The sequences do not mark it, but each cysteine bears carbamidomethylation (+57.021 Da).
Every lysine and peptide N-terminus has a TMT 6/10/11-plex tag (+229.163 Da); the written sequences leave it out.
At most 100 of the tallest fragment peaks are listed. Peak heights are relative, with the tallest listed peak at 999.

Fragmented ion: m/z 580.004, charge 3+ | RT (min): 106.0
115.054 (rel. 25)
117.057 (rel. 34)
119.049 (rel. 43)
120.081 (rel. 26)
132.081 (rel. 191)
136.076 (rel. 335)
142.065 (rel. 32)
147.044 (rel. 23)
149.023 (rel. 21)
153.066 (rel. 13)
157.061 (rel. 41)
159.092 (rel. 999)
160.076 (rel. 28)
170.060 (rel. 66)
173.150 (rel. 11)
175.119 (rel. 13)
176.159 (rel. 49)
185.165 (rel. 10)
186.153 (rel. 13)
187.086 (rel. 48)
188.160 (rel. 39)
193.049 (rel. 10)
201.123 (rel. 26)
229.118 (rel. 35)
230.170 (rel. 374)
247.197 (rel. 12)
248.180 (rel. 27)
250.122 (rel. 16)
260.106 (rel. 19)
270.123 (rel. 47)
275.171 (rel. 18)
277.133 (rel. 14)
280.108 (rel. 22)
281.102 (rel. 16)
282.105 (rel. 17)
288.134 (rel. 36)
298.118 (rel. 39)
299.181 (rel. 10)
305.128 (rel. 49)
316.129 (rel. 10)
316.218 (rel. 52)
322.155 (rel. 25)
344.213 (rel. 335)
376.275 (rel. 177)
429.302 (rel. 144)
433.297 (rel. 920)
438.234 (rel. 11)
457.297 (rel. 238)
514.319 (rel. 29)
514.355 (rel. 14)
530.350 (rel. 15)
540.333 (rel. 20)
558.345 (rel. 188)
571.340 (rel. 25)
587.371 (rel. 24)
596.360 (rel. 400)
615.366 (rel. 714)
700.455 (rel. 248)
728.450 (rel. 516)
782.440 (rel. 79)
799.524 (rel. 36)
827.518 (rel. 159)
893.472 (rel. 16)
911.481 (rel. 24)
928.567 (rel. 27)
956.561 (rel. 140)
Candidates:
#1 NITGLVEWYGK - 99%
Mods: only the fixed ones; Chemical formula: C76[13C]8H130N16[15N]2O21; Calculated monoisotopic mass: 1736.9867 Da; Explained intensity: 85%; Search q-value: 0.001; Observed mass: 1736.990 Da
Labelled peaks:
159.092 imm(W)
433.297 y2
615.366 b4
728.450 b5
596.360 y3
230.170 tag ion
136.076 imm(Y)
344.213 b1
700.455 a5
457.297 b2
558.345 b3
376.275 y1
827.518 b6
429.302 a2
956.561 b7
782.440 y4
316.218 a1
298.118 int EW-H2O
288.134 int EW-CO
799.524 a6
229.118 int VE
928.567 a7
201.123 int VE-CO
587.371 a4
911.481 y5
540.333 b3-H2O
893.472 y5-H2O
530.350 a3
316.129 int EW

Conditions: The protease here was trypsin. Instrument: Q Exactive, HCD.